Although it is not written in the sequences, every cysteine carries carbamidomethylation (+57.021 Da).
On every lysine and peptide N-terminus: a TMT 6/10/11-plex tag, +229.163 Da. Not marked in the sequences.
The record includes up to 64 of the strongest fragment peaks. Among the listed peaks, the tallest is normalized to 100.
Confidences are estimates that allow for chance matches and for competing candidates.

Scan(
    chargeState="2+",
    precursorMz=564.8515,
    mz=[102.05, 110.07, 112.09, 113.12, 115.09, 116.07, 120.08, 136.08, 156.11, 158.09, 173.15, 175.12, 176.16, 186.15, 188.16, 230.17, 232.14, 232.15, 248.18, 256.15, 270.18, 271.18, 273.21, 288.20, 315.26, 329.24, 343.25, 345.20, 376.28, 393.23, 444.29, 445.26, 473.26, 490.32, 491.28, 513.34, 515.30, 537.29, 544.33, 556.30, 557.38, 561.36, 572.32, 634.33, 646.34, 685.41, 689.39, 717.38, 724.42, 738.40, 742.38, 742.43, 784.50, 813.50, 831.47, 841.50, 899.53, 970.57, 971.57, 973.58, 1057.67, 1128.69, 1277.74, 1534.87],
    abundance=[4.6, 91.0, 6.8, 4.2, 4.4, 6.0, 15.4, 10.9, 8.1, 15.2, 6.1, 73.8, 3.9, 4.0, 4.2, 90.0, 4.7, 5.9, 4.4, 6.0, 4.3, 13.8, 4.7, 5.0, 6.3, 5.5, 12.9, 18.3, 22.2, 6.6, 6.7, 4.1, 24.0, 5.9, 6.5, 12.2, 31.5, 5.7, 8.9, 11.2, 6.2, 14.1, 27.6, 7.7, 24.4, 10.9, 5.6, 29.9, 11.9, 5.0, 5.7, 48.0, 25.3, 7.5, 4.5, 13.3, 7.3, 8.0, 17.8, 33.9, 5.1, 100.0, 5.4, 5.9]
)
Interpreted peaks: {"175.12": "y1 +R", "288.20": "y2 +L", "444.29": "y4 +GV", "557.38": "y5 +L", "784.50": "y7 +QV", "345.20": "b1 +D", "473.26": "b2 +Q", "572.32": "b3 +V", "685.41": "b4 +L", "742.43": "b5 +G", "841.50": "b6 +V", "158.09": "y1-NH3", "271.18": "y2-NH3", "724.42": "b5-H2O", "445.26": "a2", "544.33": "a3", "813.50": "a6", "1128.69": "precursor", "270.18": "internal VLG", "112.09": "immonium R-NH3", "230.17": "cleaved tag"}
Candidate peptides: {"DQVLGVLR": "99%"}
Mods: only the fixed ones | Error: +1.7 ppm | Bonds covered: 7 of 7 | Protein match: Tumor necrosis factor alpha-induced protein 2 (TNFAIP2, Q03169) | Order taken from the database: none

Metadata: Origin (species): Homo sapiens. The sample: material: esophageal biopsy; multiplexed: Barrett's esophagus, paired adjacent normal and non-Barrett's control biopsies. The protein sample was treated with trypsin for digestion. Note that the instrument was Q Exactive HF-X. Multiply charged fragments may be listed at their singly charged m/z, since the data were charge-deconvoluted.